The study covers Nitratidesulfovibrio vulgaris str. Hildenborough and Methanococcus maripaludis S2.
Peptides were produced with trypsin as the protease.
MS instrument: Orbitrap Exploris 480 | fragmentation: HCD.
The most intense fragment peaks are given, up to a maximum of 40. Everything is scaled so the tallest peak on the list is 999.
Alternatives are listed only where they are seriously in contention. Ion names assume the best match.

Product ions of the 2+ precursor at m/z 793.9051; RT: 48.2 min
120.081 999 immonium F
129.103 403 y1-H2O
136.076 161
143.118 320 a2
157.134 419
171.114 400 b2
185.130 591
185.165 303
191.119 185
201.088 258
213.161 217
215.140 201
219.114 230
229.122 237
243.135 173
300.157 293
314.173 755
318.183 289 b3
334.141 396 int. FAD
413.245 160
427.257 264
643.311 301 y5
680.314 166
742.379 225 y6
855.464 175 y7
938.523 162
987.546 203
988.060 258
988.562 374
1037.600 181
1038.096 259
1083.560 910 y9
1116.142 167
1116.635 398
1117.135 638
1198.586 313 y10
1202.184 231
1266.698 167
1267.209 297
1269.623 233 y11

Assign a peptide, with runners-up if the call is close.
VAFADPMLVFDFSK (confident)

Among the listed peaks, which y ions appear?
y5, y6, y7, y9, y10 and y11.